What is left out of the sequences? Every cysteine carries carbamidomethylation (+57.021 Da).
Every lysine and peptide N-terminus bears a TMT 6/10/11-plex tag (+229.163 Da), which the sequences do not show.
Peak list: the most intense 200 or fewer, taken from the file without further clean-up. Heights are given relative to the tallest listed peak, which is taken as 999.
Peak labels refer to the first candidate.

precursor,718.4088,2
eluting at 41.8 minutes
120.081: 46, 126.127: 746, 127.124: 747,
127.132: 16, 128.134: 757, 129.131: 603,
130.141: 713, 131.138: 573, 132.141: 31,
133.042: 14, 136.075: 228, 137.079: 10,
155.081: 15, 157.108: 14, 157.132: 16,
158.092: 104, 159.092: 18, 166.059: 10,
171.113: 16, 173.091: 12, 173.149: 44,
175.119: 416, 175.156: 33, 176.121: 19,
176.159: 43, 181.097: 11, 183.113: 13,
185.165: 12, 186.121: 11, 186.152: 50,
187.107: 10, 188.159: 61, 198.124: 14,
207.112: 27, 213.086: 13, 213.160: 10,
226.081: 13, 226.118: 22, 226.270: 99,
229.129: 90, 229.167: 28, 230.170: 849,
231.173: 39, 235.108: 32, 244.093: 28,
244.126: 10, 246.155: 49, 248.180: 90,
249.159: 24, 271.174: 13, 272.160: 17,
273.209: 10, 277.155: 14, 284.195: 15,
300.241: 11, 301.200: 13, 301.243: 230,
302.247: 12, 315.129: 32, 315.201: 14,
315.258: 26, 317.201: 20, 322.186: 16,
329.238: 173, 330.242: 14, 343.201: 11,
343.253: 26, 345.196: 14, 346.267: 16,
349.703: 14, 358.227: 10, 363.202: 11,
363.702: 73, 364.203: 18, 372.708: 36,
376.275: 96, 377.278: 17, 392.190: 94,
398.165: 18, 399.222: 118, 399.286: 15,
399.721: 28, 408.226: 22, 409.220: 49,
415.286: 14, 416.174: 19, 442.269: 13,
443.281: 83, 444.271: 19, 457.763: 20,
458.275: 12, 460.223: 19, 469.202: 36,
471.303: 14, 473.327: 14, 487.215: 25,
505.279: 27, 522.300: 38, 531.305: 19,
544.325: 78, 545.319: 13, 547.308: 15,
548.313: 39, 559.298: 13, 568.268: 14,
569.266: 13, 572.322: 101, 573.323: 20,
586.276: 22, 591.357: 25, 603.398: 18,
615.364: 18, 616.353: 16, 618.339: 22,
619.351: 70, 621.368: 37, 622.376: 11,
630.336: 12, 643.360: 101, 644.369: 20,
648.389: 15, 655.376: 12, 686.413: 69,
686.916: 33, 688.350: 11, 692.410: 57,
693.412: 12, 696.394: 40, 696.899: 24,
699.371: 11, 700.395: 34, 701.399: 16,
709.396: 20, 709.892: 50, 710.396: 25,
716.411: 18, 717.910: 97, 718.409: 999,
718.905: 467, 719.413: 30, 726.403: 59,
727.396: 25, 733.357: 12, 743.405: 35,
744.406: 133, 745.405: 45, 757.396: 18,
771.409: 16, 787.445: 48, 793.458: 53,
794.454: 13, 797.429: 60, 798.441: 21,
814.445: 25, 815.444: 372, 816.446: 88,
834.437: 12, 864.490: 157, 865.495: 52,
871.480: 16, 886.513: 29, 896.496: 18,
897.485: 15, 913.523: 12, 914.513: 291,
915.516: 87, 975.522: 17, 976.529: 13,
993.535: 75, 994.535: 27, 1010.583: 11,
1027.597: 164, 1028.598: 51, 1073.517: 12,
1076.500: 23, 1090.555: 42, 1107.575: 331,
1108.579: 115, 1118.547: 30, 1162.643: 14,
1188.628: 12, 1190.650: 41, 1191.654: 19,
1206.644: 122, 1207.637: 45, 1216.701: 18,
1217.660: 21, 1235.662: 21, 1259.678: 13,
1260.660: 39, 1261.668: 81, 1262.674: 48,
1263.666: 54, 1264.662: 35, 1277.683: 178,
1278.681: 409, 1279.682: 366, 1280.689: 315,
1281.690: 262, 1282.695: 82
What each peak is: 175.119 y1, 246.155 y2, 409.220 y3, 522.300 y4, 621.368 y5, 692.410 y6, 793.458 y7, 864.490 y8, 993.535 y9, 1107.575 y10, 329.238 b1, 443.281 b2, 572.322 b3, 643.360 b4, 744.406 b5, 815.444 b6, 914.513 b7, 1027.597 b8, 1190.650 b9, 157.108 y1-H2O, 158.092 y1-NH3, 229.129 y2-NH3, 392.190 y3-NH3, 505.279 y4-NH3, 975.522 y9-H2O, 1090.555 y10-NH3, 726.403 b5-H2O, 797.429 b6-H2O, 896.496 b7-H2O, 897.485 b7-NH3, 301.243 a1, 415.286 a2, 544.325 a3, 615.364 a4, 716.411 a5, 787.445 a6, 886.513 a7, 709.396 precursor-H2O 2+, 709.892 precursor-NH3 2+, 718.409 precursor 2+, 155.081 AT-H2O internal, 171.113 AV internal, 173.091 AT internal, 185.165 VL-CO internal, 207.112 YA-CO internal, 213.160 VL internal, 226.081 NE-H2O internal, 226.118 ATA-H2O internal, 235.108 YA internal, 244.093 NE internal, 244.126 ATA internal, 249.159 LY-CO internal, 272.160 TAV internal, 277.155 LY internal, 284.195 AVL internal, 315.129 NEA internal, 416.174 NEAT internal, 136.075 immonium Y, 230.170 cleaved tag, 126.127 tag reporter, 127.124 tag reporter, 127.132 tag reporter, 128.134 tag reporter, 129.131 tag reporter, 130.141 tag reporter, 131.138 tag reporter, 132.141 tag reporter M+1, 137.079 immonium Y M+1, 176.121 y1 M+1, 231.173 cleaved tag M+1, 302.247 a1 M+1, 330.242 b1 M+1, 573.323 b3 M+1, 622.376 y5 M+1, 644.369 b4 M+1, 693.412 y6 M+1, 710.396 precursor-NH3 2+ M+1, 718.905 precursor 2+ M+1, 719.413 precursor 2+ M+2, 745.405 b5 M+1, 816.446 b6 M+1, 865.495 y8 M+1, 915.516 b7 M+1, 976.529 y9-H2O M+1, 994.535 y9 M+1, 1028.598 b8 M+1, 1108.579 y10 M+1, 1191.654 b9 M+1
Candidate sequences:
1. VNEATAVLYAR - very strong, 99%
Mods: only the fixed ones; Chemical formula: C61[13C]4H107N16[15N]O19; Mass error: -0.2 ppm; Backbone bonds with an ion: 10 of 10; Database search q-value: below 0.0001; From protein: Zinc finger ZZ-type and EF-hand domain-containing protein 1 (ZZEF1, O43149); Protein positions: 2610-2620; Residues the ladder does not order: none

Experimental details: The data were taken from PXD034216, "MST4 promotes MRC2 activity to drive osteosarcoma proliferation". Origin (species): Homo sapiens. Recorded for this sample: strain: SaOS-2; material: osteosarcoma cells; tmt mix: MST4 overexpression and empty vector control, three replicates each. The peptides come from proteins digested with trypsin. Spectra were acquired by HCD fragmentation; the instrument was Orbitrap Fusion.